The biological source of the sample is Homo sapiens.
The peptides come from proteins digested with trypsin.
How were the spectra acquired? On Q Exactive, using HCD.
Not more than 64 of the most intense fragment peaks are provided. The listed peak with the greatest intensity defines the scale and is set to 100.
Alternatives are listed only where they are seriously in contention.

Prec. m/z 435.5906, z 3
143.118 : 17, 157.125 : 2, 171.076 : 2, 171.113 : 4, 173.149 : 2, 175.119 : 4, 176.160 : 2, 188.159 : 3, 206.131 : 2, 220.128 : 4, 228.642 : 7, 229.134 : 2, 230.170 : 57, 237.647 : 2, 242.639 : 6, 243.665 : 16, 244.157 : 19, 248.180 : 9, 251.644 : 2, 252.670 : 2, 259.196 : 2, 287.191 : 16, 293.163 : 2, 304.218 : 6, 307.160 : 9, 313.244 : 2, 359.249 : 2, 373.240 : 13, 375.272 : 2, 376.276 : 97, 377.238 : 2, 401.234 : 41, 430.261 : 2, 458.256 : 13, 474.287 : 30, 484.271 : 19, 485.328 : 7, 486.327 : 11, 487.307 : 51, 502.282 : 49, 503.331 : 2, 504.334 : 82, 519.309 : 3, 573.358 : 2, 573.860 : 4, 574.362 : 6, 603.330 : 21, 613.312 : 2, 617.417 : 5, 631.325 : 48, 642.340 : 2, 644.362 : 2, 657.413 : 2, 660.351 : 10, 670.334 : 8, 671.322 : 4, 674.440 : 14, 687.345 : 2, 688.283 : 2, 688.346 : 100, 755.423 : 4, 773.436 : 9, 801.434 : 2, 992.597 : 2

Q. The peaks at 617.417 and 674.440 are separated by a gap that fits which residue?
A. With a residue mass of 57.021, glycine (G) matches the gap of 57.023.

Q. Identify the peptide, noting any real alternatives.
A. [+229.1629]-GNTEGLQK[+229.1629] (near certain)

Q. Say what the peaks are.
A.
ion	m/z
y1	376.28
y2	504.33
y2 2+	252.67
y3	617.42
y4	674.44
b1	287.19
b2	401.23
b3	502.28
b4	631.33
b5	688.35
b6	801.43
y1-NH3	359.25
y2-H2O	486.33
y2-NH3	487.31
y2-NH3 2+	244.16
y4-NH3	657.41
b3-H2O	484.27
b4-H2O	613.31
b5-H2O	670.33
b5-NH3	671.32
a1	259.20
a2	373.24
a3	474.29
a4	603.33
a5	660.35
a6	773.44
internal-GL-CO	143.12
internal-GL	171.11
cleaved tag	230.17

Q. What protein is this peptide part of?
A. Apolipoprotein A-IV (APOA4, P06727), residues 280 to 287.

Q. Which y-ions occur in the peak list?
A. y1, y2, y3 and y4.

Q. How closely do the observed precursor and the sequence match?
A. The error is -0.1 ppm relative to the theoretical m/z of 435.5907.